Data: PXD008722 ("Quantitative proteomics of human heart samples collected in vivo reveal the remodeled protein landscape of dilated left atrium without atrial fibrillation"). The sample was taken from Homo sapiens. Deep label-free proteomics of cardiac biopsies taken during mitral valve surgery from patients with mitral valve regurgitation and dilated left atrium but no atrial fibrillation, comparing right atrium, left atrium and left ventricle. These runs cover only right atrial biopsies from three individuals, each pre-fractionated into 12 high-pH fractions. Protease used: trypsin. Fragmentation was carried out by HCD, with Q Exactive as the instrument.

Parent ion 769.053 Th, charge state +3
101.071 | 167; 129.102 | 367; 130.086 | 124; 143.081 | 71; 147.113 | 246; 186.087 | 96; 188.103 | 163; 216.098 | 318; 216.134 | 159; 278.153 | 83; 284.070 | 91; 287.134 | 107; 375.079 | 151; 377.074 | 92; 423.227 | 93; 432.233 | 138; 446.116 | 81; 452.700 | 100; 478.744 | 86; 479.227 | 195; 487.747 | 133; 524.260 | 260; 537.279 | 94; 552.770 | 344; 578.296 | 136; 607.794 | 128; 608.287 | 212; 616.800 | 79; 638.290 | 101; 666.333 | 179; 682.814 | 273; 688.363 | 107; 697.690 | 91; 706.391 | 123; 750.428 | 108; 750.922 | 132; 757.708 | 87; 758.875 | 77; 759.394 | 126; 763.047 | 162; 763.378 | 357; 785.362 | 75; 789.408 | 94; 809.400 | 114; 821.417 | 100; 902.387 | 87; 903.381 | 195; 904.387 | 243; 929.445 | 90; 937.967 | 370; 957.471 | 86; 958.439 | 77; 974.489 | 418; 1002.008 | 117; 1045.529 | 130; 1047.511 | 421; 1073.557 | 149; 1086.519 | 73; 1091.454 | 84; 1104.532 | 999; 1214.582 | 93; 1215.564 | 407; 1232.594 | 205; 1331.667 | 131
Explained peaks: y1 +K (147.113), y2 +M (278.153), y4 +NS (479.227), y5 +V (578.296), y6 +K (706.391), y7 +D (821.417), y9 +PE (1047.511), y9^2+ (524.260), y10 +G (1104.532), y10^2+ (552.770), y11 +Q (1232.594), y11^2+ (616.800), y12 +V (1331.667), y12^2+ (666.333), y14^2+ +GQ (758.875), y15^2+ +T (809.400), y18^2+ +GTV (937.967), y19^2+ +K (1002.008), y20^2+ +S (1045.529), b2 +NT (216.098), b7 (688.363), b8 +T (789.408), b10 +GQ (974.489), b10^2+ (487.747), b11 +V (1073.557), b11^2+ (537.279), y1-H2O (129.102), y1-NH3 (130.086), y10-H2O (1086.519), y11-H2O (1214.582), y11-NH3 (1215.564), y11-H2O^2+ (607.794), y11-NH3^2+ (608.287), y18-NH3^2+ (929.445), b10-H2O^2+ (478.744), a2 (188.103), parent-H2O^3+ (763.047), parent-NH3^3+ (763.378), GQ internal (186.087), SK internal (216.134), TGQ internal (287.134), Imm-Q (101.071)
Best match: NTSKGTVTGQVQGPEDKVNSMK (prob. 99%)
Bond coverage: 15 of 21
Source protein: Acylphosphatase-2 (ACYP2, P14621)
Position in protein: 42-63
Organism: Homo sapiens
Measured neutral mass: 2304.137 Da